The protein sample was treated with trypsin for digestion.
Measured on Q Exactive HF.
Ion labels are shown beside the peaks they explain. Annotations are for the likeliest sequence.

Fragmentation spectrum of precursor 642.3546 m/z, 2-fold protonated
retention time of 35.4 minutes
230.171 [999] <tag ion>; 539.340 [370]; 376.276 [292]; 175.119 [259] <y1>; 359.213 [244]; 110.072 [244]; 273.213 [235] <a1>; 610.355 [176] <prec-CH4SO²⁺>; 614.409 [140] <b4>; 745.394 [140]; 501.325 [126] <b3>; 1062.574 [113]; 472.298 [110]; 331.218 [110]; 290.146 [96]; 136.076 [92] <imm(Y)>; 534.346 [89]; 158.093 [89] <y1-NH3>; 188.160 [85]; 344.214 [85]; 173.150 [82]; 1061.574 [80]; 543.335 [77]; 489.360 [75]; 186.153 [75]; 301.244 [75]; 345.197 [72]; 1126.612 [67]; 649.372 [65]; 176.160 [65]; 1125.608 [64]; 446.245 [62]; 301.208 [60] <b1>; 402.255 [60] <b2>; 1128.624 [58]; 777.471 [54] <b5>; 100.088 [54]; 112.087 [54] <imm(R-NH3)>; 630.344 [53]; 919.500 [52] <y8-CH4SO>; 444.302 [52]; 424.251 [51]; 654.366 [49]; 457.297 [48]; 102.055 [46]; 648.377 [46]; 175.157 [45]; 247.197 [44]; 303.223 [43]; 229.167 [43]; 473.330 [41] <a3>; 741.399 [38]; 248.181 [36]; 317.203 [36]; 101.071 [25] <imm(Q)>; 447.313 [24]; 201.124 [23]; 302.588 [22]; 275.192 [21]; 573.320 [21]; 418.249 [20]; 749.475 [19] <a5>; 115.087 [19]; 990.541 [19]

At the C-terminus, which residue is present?
The residue is arginine (R).

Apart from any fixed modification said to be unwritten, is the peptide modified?
Yes, list a TMT 6/10/11-plex tag on the N-terminus and oxidation on M8.

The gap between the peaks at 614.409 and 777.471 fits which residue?
A difference of 163.062 is observed; it matches tyrosine (Y), residue mass 163.063.

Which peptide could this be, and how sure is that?
(tmt)-ATVLYQGM(ox)R
Probability: 99%
Probably mixed in: (tmt)-EIASDYK(tmt) [z=2] - 376.276 = y1; 472.298 = b2; 539.340 = y2; 543.335 = b3; 654.366 = y3; 741.399 = y4; 745.394 = b5